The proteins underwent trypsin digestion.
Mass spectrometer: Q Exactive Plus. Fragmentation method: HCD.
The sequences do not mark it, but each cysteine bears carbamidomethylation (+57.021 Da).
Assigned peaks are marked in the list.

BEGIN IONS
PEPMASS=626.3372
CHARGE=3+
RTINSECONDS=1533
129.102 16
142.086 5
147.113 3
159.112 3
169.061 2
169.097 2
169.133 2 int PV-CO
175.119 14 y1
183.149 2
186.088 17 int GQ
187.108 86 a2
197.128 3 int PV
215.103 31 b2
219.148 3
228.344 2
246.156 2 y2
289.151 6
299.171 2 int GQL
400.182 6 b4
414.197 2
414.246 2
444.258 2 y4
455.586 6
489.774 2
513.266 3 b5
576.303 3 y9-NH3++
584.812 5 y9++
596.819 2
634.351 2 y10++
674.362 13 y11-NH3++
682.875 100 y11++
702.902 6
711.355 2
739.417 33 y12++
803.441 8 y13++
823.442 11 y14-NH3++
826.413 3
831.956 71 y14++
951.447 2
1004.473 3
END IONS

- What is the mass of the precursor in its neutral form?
  1875.990 Da, where the mass equals 3 times (m/z − 1.00728).

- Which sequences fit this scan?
  1) DVGQLPVYYNRKPTAR (confident, 99%)

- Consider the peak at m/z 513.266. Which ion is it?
  The annotation at m/z 513.266 is b5, which stands for the first 5 residues (DVGQL), charge 1+.

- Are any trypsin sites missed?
  Cleavage was missed after R11, for a total of 1.

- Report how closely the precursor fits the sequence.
  Calculated m/z 626.3391 implies an error of -3.1 ppm.